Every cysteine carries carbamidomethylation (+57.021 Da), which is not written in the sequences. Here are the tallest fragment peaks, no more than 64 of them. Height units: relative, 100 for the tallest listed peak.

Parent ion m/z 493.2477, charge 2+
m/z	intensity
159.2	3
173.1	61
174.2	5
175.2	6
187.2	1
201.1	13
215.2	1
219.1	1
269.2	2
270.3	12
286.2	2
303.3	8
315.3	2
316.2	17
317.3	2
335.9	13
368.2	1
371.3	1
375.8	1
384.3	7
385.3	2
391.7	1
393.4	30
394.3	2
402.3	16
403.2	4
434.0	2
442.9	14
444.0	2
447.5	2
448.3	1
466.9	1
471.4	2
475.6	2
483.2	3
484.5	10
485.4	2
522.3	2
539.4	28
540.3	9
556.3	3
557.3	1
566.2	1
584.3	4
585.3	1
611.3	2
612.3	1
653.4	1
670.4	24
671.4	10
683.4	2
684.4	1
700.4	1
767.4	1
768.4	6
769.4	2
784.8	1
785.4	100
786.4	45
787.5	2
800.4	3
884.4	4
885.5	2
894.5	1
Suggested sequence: TVDMHVQR, probability 0.99
Mods: none; Monoisotopic mass: 984.4811 Da; Share of listed intensity explained: 87%; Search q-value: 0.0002; Observed mass: 984.481 Da
Peak assignments: 175.2 is y(1) | 303.3 is y(2) | 402.3 is y(3) | 539.4 is y(4) | 270.3 is y(4) 2+ | 670.4 is y(5) | 335.9 is y(5) 2+ | 785.4 is y(6) | 393.4 is y(6) 2+ | 884.4 is y(7) | 442.9 is y(7) 2+ | 201.1 is b(2) | 316.2 is b(3) | 584.3 is b(5) | 683.4 is b(6) | 768.4 is y(6)-NH3 | 173.1 is a(2) | 556.3 is a(5) | 484.5 is precursor-H2O 2+ | 403.2 is y(3) isotope | 540.3 is y(4) isotope | 585.3 is b(5) isotope | 671.4 is y(5) isotope | 684.4 is b(6) isotope | 769.4 is y(6)-NH3 isotope | 786.4 is y(6) isotope | 885.5 is y(7) isotope

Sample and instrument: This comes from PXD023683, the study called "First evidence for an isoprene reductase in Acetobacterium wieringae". Experimental condition: organism: enrichment culture (Acetobacterium wieringae and Comamonas sp.); material: cells; medium: H2/bicarbonate minimal medium; treatment: isoprene; time: 10 days. Protease used: trypsin. Instrument: Orbitrap Fusion Lumos (fragmentation by HCD). The fragment scans are low resolution (about ±0.5 m/z).